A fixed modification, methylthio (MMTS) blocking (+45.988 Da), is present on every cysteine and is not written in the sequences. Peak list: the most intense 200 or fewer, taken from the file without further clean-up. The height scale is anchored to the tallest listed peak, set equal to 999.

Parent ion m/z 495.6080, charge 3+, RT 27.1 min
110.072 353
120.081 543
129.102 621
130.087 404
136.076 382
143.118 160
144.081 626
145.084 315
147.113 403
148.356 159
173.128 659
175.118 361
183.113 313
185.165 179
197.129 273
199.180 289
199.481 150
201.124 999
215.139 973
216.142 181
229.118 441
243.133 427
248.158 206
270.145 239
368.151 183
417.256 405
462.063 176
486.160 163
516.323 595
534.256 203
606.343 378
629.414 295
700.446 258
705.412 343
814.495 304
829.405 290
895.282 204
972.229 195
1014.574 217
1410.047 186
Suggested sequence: LEEVEANAIVGGKR
Confidence: secure
Alternatives: none in contention
PTMs: none
Monoisotopic mass: 1483.7995 Da
Error: +1.8 ppm
Matched intensity: 29%
Cleavages seen: 8 of 13
Protein match: Paramyosin, long form (LOC103508718, A0A3Q0IRX6)
Observed mass: 1483.802 Da
Residues the ladder does not order: L1-E2, E3-V4, E5-A6, G11-K13
Matched peaks: 175.118 y1 | 215.139 a2 | 216.142 a2+i | 243.133 b2 | 417.256 y4 | 516.323 y5 | 629.414 y6 | 700.446 y7 | 814.495 y8 | 1014.574 y10

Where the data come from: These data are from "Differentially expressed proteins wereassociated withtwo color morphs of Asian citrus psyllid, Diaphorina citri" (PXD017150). The sample under study is from Diaphorina citri. Protease: trypsin. The mass spectrometer was Q Exactive.